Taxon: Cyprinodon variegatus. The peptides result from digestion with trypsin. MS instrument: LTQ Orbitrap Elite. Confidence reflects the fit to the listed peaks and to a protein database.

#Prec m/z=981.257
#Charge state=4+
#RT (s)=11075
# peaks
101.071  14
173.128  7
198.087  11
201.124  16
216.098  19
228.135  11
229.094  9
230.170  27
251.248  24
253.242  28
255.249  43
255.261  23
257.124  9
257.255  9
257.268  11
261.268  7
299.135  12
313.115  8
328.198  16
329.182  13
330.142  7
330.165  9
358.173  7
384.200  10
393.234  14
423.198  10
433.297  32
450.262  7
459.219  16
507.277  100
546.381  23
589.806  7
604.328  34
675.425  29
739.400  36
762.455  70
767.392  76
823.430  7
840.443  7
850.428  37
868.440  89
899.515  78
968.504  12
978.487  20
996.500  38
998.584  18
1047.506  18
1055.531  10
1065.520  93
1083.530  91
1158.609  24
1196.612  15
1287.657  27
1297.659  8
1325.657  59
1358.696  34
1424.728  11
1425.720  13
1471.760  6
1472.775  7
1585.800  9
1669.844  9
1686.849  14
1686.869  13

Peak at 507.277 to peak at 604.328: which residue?
The interval measures 97.051 and matches proline (P), residue mass 97.053.

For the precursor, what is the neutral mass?
3920.999 Da, obtained as 4 × (m/z − 1.00728).

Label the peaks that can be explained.
y2 433.297
y3 546.381
y4 675.425
y5 762.455
y6 899.515
y6^2 450.262
y7 998.584
y8 1158.609
y9 1287.657
y10 1358.696
y13 1686.869
b1 393.234
b2 507.277
b3 604.328
b4 767.392
b5 868.440
b6 996.500
b7 1083.530
b8 1196.612
b9 1325.657
b10 1424.728
y13-NH3 1669.844
b5-H2O 850.428
b6-H2O 978.487
b7-H2O 1065.520
a4 739.400
a5 840.443
a6 968.504
a7 1055.531
a9 1297.659
int SI-CO 173.128
int QS-H2O 198.087
int SI 201.124
int QS 216.098
int LN 228.135
int NN 229.094
int QQ 257.124
int QSI 329.182
int NNT 330.142
int SIE 330.165
int TQQ 358.173
immonium Q 101.071
tag ion 230.170
b10 isotope 1425.720

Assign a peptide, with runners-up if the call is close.
1. [TMT6plex]-YNPYTQSIEVLNNTQQLTNLAEC[Carbamidomethyl]VHSELGK[TMT6plex] (prob. 0.99)

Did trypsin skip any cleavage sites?
Zero missed sites.